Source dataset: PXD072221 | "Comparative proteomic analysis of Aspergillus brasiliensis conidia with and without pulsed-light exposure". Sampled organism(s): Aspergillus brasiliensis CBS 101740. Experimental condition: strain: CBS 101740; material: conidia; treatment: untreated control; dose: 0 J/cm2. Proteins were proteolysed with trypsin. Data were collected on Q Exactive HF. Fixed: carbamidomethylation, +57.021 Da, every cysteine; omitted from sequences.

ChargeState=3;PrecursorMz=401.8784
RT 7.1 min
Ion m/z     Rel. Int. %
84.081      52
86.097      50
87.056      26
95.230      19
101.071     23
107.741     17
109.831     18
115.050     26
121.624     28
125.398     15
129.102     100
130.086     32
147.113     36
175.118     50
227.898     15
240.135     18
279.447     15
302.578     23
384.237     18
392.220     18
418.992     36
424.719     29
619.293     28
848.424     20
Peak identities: 147.113 is y_1 +K; 619.293 is y_5; 424.719 is y_7++ +TK; 115.050 is b_2 +GG; 129.102 is y_1-H2O; 130.086 is y_1-NH3; 87.056 is a_2; 84.081 is K-NH3 immonium; 86.097 is L/I immonium; 101.071 is Q immonium
Peptide: GGQITKEDVEK - 0.90
Mods: none; Molecular formula: C50H86N14O20; Monoisotopic mass: 1202.6143 Da; Intensity explained: 56%; Bonds covered: 4 of 10; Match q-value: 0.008; Protein's organism: Aspergillus brasiliensis; Order taken from the database: Q3-I4, T5-K6, E7-E10